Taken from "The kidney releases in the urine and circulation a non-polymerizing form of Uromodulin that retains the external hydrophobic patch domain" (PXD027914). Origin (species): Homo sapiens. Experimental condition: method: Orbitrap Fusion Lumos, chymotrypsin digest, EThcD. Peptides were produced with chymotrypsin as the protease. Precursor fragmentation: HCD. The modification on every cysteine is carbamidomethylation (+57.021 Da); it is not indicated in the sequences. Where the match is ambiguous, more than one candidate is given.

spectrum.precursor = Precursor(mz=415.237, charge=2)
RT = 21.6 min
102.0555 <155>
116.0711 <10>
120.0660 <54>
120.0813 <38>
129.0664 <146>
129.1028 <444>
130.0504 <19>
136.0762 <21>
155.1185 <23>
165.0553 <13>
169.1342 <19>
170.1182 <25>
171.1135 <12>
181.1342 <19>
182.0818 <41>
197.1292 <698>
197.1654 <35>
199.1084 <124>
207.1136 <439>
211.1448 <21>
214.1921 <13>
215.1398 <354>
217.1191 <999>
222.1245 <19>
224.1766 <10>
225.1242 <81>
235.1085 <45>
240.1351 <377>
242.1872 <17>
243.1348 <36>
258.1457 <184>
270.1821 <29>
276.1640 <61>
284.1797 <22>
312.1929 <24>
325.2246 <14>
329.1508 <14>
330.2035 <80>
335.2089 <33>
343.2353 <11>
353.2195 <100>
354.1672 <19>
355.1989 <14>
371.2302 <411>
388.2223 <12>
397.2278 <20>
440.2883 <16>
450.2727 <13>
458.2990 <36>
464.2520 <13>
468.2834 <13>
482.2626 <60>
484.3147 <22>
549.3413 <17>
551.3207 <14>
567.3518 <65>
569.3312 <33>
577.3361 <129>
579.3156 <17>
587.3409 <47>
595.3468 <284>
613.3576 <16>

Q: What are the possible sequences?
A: EIEKIPT
Match confidence: secure

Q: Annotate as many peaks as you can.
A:
120.0660: y1
217.1191: y2
330.2035: y3
458.2990: y4
587.3409: y5
243.1348: b2
613.3576: b5
199.1084: y2-H2O
312.1929: y3-H2O
440.2883: y4-H2O
569.3312: y5-H2O
225.1242: b2-H2O
354.1672: b3-H2O
482.2626: b4-H2O
595.3468: b5-H2O
102.0555: a1
215.1398: a2
353.2195: IEK-H2O internal
371.2302: IEK internal
468.2834: EKIP internal
484.3147: IEKI internal

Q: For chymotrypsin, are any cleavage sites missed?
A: Count: 0.

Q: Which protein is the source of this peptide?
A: Apolipoprotein D (APOD, P05090), residues 48 to 54.